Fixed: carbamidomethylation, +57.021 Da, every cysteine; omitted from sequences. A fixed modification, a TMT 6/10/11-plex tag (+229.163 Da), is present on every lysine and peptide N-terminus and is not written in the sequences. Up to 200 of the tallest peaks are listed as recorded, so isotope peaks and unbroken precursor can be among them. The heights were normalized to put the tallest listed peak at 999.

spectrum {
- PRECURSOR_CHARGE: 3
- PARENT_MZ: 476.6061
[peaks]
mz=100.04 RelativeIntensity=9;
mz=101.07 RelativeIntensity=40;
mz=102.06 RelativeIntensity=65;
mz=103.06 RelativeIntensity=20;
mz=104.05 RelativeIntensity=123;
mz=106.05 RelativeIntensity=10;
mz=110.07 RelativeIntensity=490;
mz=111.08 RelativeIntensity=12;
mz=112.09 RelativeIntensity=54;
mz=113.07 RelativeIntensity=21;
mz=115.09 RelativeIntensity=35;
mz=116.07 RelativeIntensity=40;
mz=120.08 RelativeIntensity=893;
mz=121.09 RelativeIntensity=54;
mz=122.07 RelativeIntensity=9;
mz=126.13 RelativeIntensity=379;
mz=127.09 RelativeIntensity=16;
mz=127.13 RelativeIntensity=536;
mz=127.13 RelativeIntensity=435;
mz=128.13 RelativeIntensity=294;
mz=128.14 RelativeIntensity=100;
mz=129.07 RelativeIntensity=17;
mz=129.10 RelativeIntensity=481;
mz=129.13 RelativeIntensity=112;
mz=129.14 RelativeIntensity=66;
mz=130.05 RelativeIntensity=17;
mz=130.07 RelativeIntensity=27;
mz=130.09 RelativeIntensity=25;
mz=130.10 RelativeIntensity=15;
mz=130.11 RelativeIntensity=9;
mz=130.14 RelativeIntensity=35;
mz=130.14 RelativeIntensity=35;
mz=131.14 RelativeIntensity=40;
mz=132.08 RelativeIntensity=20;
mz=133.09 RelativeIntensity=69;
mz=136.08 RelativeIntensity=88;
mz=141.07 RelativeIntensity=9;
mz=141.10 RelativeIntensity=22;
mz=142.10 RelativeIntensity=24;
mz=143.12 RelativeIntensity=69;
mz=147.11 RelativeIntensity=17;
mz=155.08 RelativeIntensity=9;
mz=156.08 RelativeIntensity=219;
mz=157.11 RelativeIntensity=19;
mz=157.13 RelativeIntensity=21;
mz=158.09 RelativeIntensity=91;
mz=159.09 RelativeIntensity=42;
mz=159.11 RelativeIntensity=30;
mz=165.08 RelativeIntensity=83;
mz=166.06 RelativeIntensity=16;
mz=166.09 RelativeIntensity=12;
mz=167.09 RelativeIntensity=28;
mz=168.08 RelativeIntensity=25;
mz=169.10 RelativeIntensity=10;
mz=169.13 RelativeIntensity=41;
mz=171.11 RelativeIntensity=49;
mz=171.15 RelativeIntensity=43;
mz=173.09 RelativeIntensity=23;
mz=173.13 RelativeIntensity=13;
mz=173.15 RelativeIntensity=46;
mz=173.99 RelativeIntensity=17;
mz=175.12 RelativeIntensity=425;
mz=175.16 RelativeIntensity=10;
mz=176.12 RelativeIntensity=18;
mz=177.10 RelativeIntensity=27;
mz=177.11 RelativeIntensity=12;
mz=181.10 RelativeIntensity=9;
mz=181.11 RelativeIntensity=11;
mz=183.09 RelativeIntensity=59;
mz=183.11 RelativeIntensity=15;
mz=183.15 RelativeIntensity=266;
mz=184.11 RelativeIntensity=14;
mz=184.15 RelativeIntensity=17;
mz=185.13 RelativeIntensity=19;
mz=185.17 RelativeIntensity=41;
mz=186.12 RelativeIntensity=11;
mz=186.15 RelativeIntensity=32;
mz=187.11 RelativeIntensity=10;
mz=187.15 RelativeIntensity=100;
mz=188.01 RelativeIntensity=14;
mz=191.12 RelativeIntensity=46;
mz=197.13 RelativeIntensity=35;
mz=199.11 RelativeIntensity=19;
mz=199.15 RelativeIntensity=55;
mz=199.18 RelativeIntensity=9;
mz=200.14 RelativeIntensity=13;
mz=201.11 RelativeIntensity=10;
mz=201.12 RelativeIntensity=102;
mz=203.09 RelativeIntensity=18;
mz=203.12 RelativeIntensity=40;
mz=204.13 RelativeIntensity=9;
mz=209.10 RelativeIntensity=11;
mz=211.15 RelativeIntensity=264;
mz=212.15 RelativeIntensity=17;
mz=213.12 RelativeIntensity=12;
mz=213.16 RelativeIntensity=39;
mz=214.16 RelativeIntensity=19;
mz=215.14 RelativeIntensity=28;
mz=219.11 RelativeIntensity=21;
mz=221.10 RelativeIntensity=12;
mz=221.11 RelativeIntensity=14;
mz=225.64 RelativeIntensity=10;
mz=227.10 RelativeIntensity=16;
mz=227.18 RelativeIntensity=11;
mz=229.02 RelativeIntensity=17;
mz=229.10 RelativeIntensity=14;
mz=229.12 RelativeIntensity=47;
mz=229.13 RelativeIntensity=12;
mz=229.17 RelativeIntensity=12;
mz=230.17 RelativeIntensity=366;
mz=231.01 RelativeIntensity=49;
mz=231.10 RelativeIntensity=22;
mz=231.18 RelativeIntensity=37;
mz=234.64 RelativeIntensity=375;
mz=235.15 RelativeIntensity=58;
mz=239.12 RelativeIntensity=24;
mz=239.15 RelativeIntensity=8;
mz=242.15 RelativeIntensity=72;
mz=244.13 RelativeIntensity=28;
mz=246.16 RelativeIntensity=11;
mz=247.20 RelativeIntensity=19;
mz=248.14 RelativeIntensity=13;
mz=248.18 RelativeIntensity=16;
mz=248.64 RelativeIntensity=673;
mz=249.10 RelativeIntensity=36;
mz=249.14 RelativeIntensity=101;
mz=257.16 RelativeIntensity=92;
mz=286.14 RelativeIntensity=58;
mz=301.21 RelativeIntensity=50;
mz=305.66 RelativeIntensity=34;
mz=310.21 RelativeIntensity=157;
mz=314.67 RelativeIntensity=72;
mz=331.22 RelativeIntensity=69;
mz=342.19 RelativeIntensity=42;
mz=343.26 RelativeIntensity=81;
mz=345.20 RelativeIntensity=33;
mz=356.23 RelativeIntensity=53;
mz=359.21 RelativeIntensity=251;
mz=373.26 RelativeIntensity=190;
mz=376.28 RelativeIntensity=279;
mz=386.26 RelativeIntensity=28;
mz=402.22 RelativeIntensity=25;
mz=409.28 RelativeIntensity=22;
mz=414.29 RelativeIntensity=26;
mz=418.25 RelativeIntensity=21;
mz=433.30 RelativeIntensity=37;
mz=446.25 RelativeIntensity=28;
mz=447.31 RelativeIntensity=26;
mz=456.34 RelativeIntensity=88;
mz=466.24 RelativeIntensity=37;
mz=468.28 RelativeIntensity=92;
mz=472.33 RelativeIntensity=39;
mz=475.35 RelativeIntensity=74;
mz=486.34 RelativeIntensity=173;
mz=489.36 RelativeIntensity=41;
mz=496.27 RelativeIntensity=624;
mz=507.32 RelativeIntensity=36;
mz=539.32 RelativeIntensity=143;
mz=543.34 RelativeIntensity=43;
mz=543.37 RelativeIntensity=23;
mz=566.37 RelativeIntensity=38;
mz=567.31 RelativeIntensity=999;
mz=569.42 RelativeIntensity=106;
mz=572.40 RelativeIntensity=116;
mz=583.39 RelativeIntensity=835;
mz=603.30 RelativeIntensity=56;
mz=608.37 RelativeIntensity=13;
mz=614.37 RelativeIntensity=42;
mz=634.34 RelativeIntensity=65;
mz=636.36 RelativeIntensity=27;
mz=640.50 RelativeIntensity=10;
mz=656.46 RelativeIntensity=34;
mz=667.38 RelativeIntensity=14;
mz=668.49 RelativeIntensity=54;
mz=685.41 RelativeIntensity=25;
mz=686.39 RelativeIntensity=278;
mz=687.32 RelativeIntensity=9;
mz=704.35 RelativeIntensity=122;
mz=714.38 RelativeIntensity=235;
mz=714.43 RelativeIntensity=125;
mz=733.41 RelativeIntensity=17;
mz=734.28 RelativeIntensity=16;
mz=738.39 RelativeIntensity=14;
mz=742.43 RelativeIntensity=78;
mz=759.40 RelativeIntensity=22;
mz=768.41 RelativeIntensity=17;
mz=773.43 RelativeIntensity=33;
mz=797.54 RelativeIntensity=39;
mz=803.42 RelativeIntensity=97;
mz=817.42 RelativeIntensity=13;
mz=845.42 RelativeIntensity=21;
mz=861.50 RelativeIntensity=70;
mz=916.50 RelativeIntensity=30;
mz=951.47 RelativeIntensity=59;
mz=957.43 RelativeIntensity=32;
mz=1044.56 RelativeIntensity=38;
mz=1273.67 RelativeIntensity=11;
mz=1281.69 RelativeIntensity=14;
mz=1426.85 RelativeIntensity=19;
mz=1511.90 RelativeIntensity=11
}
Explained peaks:
m/z 567.31: b3
m/z 120.08: imm. F
m/z 583.39: y5
m/z 248.64: b2++
m/z 496.27: b2
m/z 127.13: tag reporter
m/z 110.07: imm. H
m/z 127.13: tag reporter
m/z 175.12: y1
m/z 126.13: tag reporter
m/z 230.17: tag ion
m/z 128.13: tag reporter
m/z 686.39: a4
m/z 183.15: internal-PI-CO
m/z 211.15: internal-PI
m/z 359.21: b1
m/z 714.38: b4
m/z 373.26: y3
m/z 486.34: y4
m/z 310.21: internal-PIV
m/z 539.32: a3
m/z 714.43: y6
m/z 104.05: imm. M
m/z 129.13: tag reporter
m/z 249.14: b2++ M+1
m/z 128.14: tag reporter
m/z 257.16: y2-NH3
m/z 468.28: a2
m/z 158.09: y1-NH3
m/z 861.50: y7
m/z 331.22: a1
m/z 129.14: tag reporter
m/z 102.06: imm. E
m/z 199.15: internal-VV
m/z 121.09: imm. F M+1
m/z 112.09: imm. R-NH3
m/z 356.23: y3-NH3
m/z 191.12: internal-AF-CO
m/z 171.15: internal-VV-CO
m/z 342.19: internal-MPI
m/z 185.17: internal-IV-CO
m/z 131.14: tag reporter
m/z 213.16: internal-IV
m/z 566.37: y5-NH3
m/z 231.18: tag ion M+1
m/z 130.14: tag reporter
m/z 130.14: tag reporter
m/z 409.28: internal-PIVV
m/z 845.42: b5
m/z 219.11: internal-AF
m/z 157.11: y1-H2O
m/z 176.12: y1 M+1
m/z 212.15: internal-PI M+1
m/z 184.15: internal-PI-CO M+1
m/z 229.10: internal-MP
m/z 817.42: a5
m/z 111.08: imm. H M+1
m/z 209.10: internal-HA
m/z 181.11: internal-HA-CO
m/z 201.11: internal-MP-CO
Candidate sequences: {"EHAFMPIVVR": "very strong, 99%"}
Mods: only the fixed ones
Elemental formula: C63[13C]4H107N16[15N]O15S
Theoretical neutral mass: 1426.7958 Da
Bond coverage: 8 of 9
From protein: Cytochrome c oxidase subunit 2 (ctaC, Q0KES8)
Position in protein: 246-255
Organism: Cupriavidus necator

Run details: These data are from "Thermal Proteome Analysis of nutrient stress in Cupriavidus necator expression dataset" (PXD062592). The sample under study is from Cupriavidus necator H16. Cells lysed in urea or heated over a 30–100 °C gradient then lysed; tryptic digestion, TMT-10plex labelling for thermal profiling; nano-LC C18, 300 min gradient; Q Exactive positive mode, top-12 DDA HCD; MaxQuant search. The sample: strain: H16; material: cells. Proteolysis was carried out with trypsin. These spectra were measured on Q Exactive. Peaks come from MaxQuant's processed lists, in which most multiply charged fragments are given as 1+.